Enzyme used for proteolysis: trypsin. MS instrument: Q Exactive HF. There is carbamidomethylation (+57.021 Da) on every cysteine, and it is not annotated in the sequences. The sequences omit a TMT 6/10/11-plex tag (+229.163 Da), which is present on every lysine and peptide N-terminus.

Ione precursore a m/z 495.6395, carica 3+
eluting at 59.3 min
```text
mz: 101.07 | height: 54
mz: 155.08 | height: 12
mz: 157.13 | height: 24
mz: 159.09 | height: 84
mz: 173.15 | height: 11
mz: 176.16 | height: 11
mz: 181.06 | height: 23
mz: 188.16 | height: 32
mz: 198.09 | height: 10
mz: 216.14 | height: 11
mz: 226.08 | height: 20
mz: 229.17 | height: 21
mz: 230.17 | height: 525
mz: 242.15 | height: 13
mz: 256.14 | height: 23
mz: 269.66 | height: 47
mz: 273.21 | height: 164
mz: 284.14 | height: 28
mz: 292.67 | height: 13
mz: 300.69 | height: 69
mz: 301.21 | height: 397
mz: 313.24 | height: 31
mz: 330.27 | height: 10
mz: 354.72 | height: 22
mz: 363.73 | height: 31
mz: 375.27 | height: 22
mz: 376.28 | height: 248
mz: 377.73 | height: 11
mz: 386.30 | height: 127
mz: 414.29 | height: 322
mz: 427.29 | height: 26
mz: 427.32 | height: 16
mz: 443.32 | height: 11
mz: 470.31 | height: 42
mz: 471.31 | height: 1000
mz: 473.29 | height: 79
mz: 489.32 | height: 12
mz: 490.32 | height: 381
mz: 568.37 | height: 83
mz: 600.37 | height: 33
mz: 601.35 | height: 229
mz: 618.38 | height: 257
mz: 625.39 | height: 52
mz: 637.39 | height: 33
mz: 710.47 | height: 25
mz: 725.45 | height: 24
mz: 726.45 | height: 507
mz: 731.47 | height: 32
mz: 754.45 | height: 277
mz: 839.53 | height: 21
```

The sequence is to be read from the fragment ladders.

Precursor m/z 495.6395, charge 3+, neutral mass 1483.897 Da.

Take water plus a proton (19.018) as the start and read the y series from the C-terminus:
y1 376.28: +357.26 = K(+229.16)
y2 490.32: +114.04 = N
y3 618.38: +128.06 = Q
y4 731.47: +113.09 = L/I
From: last y ion; to: whole peptide (MH+); difference: 753.43 = a gap of unknown composition

b series, read from the N-terminus, beginning at a proton (1.007):
b1 301.21: +300.20 = A with the terminal +229.16
b2 414.29: +113.08 = L/I
b3 471.31: +57.02 = G
b4 568.37: +97.06 = P
b5 754.45: +186.08 = W

The peptide in the match is AIGPWIQNK, at 1483.892 Da by calculation. The ladders do not distinguish L from I.

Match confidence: confident, 99%
Matched peaks:
* 101.07 = imm Q
* 155.08 = GP internal
* 159.09 = imm W
* 230.17 = cleaved tag
* 242.15 = IQ internal
* 256.14 = PW-28 internal
* 273.21 = a1
* 284.14 = PW internal
* 301.21 = b1
* 376.28 = y1
* 386.30 = a2
* 414.29 = b2
* 443.32 = a3
* 471.31 = b3
* 473.29 = y2-17
* 490.32 = y2
* 568.37 = b4
* 600.37 = y3-18
* 601.35 = y3-17
* 618.38 = y3
* 726.45 = a5
* 731.47 = y4
* 754.45 = b5